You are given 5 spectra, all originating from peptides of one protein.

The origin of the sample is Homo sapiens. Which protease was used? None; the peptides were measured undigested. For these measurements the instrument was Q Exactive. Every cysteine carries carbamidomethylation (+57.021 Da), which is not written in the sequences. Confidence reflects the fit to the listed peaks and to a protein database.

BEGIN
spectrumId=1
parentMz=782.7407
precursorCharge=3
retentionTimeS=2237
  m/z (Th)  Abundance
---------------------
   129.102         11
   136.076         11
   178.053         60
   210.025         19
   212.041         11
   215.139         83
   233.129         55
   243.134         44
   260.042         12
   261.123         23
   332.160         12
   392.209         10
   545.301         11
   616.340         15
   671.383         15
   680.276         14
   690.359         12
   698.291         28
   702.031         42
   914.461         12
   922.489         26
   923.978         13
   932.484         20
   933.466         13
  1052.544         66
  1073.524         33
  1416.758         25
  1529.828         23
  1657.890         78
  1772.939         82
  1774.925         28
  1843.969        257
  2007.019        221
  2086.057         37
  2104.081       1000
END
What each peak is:
545.30,y(4)
616.34,y(5) +A
932.48,y(8) +STQ
1416.76,y(12)
1529.83,y(13) +L
1657.89,y(14) +Q
1772.94,y(15) +D
1843.97,y(16) +A
922.49,y(16) 2+
2007.02,y(17) +Y
2104.08,y(18) +P
1052.54,y(18) 2+
702.03,y(18) 3+
243.13,b(2) +LE
914.46,y(8)-H2O
2086.06,y(18)-H2O
215.14,a(2)
233.13,internal-PY-CO
261.12,internal-PY
332.16,internal-PYA
136.08,Imm-Y
Candidate sequences:
* LEPYADQLRTQVSTQAEQLR (0.99)

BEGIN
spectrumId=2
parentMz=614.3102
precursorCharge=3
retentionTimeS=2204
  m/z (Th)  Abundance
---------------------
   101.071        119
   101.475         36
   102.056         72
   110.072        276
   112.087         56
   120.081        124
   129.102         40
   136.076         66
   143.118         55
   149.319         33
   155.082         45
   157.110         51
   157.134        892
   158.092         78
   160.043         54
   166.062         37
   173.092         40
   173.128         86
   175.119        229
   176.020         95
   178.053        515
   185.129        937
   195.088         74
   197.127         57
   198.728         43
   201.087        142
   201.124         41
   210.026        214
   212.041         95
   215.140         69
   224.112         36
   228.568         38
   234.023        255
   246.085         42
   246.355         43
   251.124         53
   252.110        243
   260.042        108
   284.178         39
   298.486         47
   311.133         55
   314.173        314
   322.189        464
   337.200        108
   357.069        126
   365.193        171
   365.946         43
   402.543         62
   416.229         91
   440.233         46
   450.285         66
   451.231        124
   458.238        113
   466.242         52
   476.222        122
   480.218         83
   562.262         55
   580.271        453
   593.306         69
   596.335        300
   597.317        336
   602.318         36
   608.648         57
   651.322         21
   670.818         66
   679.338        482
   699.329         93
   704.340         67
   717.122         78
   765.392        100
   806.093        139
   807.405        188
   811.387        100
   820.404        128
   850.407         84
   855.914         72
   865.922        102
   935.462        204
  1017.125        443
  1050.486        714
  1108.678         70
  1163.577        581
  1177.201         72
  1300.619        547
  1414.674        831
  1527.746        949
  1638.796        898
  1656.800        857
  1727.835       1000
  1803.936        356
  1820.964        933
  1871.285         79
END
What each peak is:
175.12,y(1) +R
322.19,y(2) +F
451.23,y(3) +E
580.27,y(4) +E
679.34,y(5) +V
807.41,y(6) +Q
935.46,y(7) +Q
1050.49,y(8) +D
1163.58,y(9) +L
1300.62,y(10) +H
1414.67,y(12) +GG
1527.75,y(13) +L
1656.80,y(14) +E
1727.84,y(15) +A
185.13,b(2) +LA
314.17,b(3) +E
157.11,y(1)-H2O
158.09,y(1)-NH3
562.26,y(4)-H2O
670.82,y(11)-NH3 2+
699.33,y(12)-NH3 2+
1638.80,y(14)-H2O
820.40,y(14)-NH3 2+
855.91,y(15)-NH3 2+
157.13,a(2)
608.65,prec-NH3 3+
173.09,internal-AE-CO
195.09,internal-GH
201.09,internal-AE
252.11,internal-GGH
365.19,internal-LGGH
101.07,Imm-Q
102.06,Imm-E
110.07,Imm-H
112.09,Imm-R-NH3
120.08,Imm-F
Candidate sequences:
* LAELGGHLDQQVEEFR (0.99)

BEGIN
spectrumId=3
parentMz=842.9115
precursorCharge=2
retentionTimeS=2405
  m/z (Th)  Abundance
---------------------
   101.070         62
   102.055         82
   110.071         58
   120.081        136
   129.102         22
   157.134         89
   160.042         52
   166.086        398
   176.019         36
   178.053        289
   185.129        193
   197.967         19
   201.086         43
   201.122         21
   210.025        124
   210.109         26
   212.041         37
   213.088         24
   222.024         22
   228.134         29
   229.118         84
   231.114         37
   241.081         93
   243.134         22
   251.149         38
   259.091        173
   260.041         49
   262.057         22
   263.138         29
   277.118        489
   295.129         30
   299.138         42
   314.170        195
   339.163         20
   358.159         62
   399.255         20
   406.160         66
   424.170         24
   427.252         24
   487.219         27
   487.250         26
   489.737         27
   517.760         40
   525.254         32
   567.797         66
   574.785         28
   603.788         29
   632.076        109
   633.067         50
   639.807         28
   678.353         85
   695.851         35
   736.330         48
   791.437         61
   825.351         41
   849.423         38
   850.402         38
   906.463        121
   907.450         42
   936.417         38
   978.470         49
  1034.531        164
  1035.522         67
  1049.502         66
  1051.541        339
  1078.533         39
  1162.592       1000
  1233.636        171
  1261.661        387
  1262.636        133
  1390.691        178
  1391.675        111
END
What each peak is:
166.09,y(1) +F
295.13,y(2) +E
424.17,y(3) +E
185.13,b(2) +LA
314.17,b(3) +E
427.25,b(4) +L
678.35,b(7) +GGH
791.44,b(8) +L
906.46,b(9) +D
1034.53,b(10) +Q
517.76,b(10) 2+
1162.59,b(11) +Q
1261.66,b(12) +V
1390.69,b(13) +E
695.85,b(13) 2+
277.12,y(2)-H2O
406.16,y(3)-H2O
157.13,a(2)
201.09,internal-AE
201.12,internal-LD-CO
228.13,internal-QV
229.12,internal-LD
241.08,internal-EE-H2O
243.13,internal-EL
251.15,internal-HL
259.09,internal-EE
358.16,internal-VEE
101.07,Imm-Q
102.06,Imm-E
110.07,Imm-H
120.08,Imm-F
Candidate sequences:
* LAELGGHLDQQVEEF (0.99)

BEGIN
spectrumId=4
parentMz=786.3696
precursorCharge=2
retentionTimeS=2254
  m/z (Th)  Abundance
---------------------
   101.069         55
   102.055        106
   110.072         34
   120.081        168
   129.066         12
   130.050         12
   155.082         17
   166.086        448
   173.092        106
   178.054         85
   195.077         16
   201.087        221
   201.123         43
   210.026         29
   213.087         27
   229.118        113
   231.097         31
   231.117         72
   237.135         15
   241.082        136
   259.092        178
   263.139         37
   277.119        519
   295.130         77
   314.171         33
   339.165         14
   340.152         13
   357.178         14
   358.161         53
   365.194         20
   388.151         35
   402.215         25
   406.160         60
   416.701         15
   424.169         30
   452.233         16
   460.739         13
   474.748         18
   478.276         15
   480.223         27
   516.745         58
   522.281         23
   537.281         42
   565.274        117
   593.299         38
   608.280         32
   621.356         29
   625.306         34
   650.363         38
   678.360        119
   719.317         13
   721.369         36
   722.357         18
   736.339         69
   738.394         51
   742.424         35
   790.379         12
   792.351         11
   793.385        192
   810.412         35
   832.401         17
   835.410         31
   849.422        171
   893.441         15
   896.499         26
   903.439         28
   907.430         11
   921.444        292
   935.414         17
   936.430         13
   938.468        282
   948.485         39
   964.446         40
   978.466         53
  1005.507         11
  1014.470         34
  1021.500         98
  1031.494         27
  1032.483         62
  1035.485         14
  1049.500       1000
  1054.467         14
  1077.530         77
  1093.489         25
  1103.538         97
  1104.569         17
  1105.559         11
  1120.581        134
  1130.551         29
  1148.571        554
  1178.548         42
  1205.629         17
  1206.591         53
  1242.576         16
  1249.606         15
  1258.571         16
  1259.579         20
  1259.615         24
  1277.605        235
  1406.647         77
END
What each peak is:
166.09,y(1) +F
295.13,y(2) +E
424.17,y(3) +E
1258.57,y(11)
201.09,b(2) +AE
314.17,b(3) +L
565.27,b(6) +GGH
678.36,b(7) +L
793.39,b(8) +D
921.44,b(9) +Q
1049.50,b(10) +Q
1148.57,b(11) +V
1277.61,b(12) +E
1406.65,b(13) +E
277.12,y(2)-H2O
406.16,y(3)-H2O
903.44,b(9)-H2O
1031.49,b(10)-H2O
1032.48,b(10)-NH3
516.75,b(10)-NH3 2+
1130.55,b(11)-H2O
173.09,a(2)
537.28,a(6)
650.36,a(7)
1021.50,a(10)
1120.58,a(11)
201.12,internal-LD-CO
229.12,internal-LD
231.10,internal-EE-CO
241.08,internal-EE-H2O
259.09,internal-EE
340.15,internal-VEE-H2O
357.18,internal-LDQ
358.16,internal-VEE
365.19,internal-LGGH
101.07,Imm-Q
102.06,Imm-E
110.07,Imm-H
120.08,Imm-F
1259.58,y(11) 13C
Candidate sequences:
* AELGGHLDQQVEEF (0.99)

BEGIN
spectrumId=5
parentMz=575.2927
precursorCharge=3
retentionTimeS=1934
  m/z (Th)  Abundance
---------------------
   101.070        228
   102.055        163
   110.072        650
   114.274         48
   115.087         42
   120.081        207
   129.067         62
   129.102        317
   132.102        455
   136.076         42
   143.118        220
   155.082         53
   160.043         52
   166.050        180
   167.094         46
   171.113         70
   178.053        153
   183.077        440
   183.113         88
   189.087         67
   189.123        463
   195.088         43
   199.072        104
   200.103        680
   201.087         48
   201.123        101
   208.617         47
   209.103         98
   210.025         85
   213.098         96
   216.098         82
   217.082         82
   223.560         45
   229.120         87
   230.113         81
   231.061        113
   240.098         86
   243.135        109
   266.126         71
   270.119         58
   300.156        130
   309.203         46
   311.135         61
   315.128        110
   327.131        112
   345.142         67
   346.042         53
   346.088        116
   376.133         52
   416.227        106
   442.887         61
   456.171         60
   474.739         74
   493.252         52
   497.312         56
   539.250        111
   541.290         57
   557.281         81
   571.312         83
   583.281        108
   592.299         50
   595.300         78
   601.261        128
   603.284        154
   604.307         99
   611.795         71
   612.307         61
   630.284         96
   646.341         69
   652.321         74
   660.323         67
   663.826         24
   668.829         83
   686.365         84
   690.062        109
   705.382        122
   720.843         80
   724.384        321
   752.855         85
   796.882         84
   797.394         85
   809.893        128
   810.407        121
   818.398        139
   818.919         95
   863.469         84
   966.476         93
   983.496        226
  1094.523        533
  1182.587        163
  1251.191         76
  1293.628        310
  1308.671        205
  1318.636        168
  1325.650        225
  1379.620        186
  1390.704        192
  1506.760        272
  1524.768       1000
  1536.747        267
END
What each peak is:
132.10,y(1) +L
189.12,y(2) +G
810.41,y(7)
1308.67,y(11)
705.38,y(12) 2+ +T
1524.77,y(13) +D
200.10,b(2) +AQ
315.13,b(3) +D
583.28,b(10) 2+
1293.63,b(11) +Q
796.88,b(14) 2+ +LEG
171.11,y(2)-H2O
300.16,y(3)-H2O
541.29,y(5)-H2O
646.34,y(11)-NH3 2+
1506.76,y(13)-H2O
818.40,y(14)-NH3 2+
183.08,b(2)-NH3
327.13,internal-QDT-H2O
345.14,internal-QDT
493.25,internal-LNHQ
101.07,Imm-Q
102.06,Imm-E
110.07,Imm-H
Candidate sequences:
* AQDTQEKLNHQLEGL (0.99)

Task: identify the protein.
Apolipoprotein A-IV (APOA4, P06727).

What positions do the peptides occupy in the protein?
LEPYADQLRTQVSTQAEQLR (135-154), AQDTQEKLNHQLEGL (227-241), LAELGGHLDQQVEEF (289-303), LAELGGHLDQQVEEFR (289-304), AELGGHLDQQVEEF (290-303).

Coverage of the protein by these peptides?
In residues: 51 of 396, or 13%.